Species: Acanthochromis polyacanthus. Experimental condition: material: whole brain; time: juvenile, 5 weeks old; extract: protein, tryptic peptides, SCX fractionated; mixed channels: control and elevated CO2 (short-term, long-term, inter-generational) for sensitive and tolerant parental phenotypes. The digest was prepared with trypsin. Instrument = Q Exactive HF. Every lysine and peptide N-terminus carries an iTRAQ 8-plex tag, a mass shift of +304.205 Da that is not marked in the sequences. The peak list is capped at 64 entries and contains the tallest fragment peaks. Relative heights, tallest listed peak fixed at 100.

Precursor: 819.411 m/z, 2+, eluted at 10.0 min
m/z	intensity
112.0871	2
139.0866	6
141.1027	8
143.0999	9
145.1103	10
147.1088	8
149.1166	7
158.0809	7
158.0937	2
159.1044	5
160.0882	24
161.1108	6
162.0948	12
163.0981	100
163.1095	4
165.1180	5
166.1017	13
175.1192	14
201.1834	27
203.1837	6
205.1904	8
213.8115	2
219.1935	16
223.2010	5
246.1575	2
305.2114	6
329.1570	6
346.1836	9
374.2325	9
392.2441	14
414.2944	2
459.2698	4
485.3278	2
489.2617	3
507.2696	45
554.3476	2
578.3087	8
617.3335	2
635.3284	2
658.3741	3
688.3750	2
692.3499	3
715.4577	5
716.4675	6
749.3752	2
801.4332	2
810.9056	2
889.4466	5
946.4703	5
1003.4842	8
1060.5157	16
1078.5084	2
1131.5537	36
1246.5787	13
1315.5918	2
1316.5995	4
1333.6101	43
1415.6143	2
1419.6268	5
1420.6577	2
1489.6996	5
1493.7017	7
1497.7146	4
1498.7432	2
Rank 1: SDAGGGGGSAGTLGGGR (0.99)
Modified residues: only the fixed ones
Elemental formula: C57[13C]7H108N23[15N]O26
Explained intensity: 35%
Bonds covered: 12 of 16
Protein: Transmembrane protein 229B (A0A3Q1G043)
Location: 156-172
Neutral mass: 1636.807 Da
Peak labels: 507.2696 [b2] | 1131.5537 [y15] | 1060.5157 [y14] | 392.2441 [b1] | 175.1192 [y1] | 1246.5787 [y16] | 346.1836 [y4] | 578.3087 [b3] | 1003.4842 [y13] | 305.2114 [intact tag] | 329.1570 [y4-NH3] | 946.4703 [y12] | 889.4466 [y11] | 459.2698 [y5] | 692.3499 [b5] | 489.2617 [b2-H2O] | 617.3335 [y7] | 749.3752 [b6] | 688.3750 [y8] | 112.0871 [imm(R-NH3)] | 1078.5084 [b11] | 635.3284 [b4] | 158.0937 [y1-NH3] | 810.9056 [prec-NH3 2+]